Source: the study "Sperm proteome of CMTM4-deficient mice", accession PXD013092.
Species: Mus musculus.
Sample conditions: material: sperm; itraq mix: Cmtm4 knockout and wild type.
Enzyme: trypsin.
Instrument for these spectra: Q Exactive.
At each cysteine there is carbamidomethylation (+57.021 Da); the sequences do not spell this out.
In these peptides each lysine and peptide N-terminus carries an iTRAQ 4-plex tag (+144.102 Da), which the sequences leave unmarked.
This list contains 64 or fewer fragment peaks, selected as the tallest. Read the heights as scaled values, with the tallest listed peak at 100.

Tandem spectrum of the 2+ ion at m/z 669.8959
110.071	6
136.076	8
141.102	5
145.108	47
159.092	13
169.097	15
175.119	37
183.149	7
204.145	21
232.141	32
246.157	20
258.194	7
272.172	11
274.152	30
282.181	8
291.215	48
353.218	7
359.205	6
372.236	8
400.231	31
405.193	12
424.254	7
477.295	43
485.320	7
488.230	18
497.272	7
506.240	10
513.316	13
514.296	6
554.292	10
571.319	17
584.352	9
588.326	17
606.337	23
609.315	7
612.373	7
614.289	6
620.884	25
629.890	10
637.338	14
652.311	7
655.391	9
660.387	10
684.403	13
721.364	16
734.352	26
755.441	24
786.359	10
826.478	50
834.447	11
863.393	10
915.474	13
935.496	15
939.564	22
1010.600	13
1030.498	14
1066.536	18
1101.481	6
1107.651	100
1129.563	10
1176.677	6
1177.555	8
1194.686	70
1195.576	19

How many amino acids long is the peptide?
Length: 12 residues.

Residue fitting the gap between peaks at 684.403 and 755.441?
The two peaks differ by 71.038; this matches alanine (A), residue mass 71.037.

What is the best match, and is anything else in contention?
SPAIAALGPIER
Posterior probability: 0.99
Competing matches: -

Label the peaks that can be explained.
{"cleaved tag": 145.108, "y1+": 175.119, "a1+": 204.145, "b1+": 232.141, "int PAI": 282.181, "int PAIA": 353.218, "a3+": 372.236, "b3+": 400.231, "int PAIAA": 424.254, "a4+": 485.320, "y4-NH3+": 497.272, "b4+": 513.316, "y4+": 514.296, "y5-NH3+": 554.292, "y5+": 571.319, "b5+": 584.352, "b6+": 655.391, "y6+": 684.403, "y7+": 755.441, "y8+": 826.478, "y9+": 939.564, "y10+": 1010.600, "y11+": 1107.651}

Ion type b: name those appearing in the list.
b1, b3, b4, b5 and b6.